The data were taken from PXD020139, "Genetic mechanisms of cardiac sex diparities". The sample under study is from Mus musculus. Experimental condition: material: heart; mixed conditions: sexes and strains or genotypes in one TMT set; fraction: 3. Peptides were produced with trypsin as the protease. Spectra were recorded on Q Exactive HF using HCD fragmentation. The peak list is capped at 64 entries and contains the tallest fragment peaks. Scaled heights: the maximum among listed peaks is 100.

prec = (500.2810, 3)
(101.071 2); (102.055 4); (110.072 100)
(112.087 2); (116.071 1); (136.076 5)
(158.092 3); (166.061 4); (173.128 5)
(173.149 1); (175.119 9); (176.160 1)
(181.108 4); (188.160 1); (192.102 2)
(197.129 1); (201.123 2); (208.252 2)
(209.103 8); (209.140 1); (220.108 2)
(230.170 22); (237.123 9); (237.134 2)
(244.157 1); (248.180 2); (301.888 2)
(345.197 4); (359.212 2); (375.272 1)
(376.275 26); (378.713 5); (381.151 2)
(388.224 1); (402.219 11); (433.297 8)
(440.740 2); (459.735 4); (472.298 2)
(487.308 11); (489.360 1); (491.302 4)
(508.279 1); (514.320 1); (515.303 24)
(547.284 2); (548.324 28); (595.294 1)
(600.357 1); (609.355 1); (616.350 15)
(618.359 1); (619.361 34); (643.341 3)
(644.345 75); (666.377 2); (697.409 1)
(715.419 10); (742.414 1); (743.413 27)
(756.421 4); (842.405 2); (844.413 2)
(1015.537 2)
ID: [TMT6plex]-DGIEVHAGDK[TMT6plex]
How sure: 0.99
Modifications: a TMT 6/10/11-plex tag on the N-terminus and a TMT 6/10/11-plex tag on K10
Molecular formula: C59[13C]8H109N15[15N]2O21
Intensity explained: 81%
Bonds covered: 9 of 9
Protein: Titin (Ttn, A2ASS6)
Protein positions: 2216-2225
Precursor neutral mass: 1497.821 Da
Order not shown by the fragments: none
Peaks accounted for:
102.055: imm(E)
110.072: imm(H)
181.108: HA-CO internal
209.103: HA internal
209.140: VH-CO internal
230.170: tag ion
237.134: VH internal
345.197: b1
376.275: y1
378.713: y5^2+
381.151: HAGD internal
402.219: b2
440.740: b6^2+
487.308: a3
491.302: y2
515.303: b3
548.324: y3
616.350: a4
619.361: y4
644.345: b4
715.419: a5
743.413: b5
756.421: y5